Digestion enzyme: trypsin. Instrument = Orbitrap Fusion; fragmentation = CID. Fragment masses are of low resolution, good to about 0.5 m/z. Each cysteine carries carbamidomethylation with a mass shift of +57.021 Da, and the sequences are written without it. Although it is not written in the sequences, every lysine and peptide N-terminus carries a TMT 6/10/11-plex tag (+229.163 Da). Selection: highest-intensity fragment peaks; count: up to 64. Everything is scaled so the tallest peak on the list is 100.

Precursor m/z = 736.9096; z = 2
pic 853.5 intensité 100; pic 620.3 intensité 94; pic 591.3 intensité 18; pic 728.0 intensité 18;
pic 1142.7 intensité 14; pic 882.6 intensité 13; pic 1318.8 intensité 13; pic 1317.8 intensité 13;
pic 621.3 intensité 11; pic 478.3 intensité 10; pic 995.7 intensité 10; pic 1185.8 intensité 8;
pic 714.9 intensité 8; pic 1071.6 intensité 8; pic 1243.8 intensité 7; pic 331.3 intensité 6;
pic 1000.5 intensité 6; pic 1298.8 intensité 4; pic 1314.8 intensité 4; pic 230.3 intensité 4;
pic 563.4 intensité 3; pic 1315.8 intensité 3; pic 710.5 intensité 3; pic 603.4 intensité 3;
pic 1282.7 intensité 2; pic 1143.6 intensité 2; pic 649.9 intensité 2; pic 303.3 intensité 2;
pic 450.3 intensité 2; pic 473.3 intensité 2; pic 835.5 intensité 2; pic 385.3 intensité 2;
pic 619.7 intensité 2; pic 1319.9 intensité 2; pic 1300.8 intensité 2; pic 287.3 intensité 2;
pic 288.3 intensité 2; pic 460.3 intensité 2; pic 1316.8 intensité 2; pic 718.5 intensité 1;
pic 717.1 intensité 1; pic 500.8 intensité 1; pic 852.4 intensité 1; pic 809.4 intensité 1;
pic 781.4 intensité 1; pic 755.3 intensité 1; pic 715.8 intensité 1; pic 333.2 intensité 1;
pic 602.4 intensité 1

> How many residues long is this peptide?
10 residues long.

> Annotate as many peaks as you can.
473.3 is y4, 620.3 is y5 +F, 882.6 is y7 +FD, 995.7 is y8 +L, 1142.7 is y9 +F, 331.3 is b1 +T, 478.3 is b2 +F, 591.3 is b3 +L, 853.5 is b5 +FD, 1000.5 is b6 +F, 1071.6 is b7 +A, 1185.8 is b8 +N, 1298.8 is b9 +L, 603.4 is y5-17, 303.3 is a1, 450.3 is a2, 563.4 is a3, 710.5 is a4, 728.0 is p-18^2, 621.3 is y5 M+1, 1143.6 is y9 M+1

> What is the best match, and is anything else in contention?
TFLFDFANLR
Conf.: very strong
Alternatives: none

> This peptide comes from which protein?
Narbonolide/10-deoxymethynolide synthase PikA1 (PAPYR_8948, A0ABQ8U9J5), residues 2756 to 2765.

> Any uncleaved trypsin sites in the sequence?
Zero missed sites.

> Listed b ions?
b1, b2, b3, b5, b6, b7, b8 and b9.

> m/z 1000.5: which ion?
The annotation at m/z 1000.5 is b6, which stands for the first 6 residues (TFLFDF), charge 1+.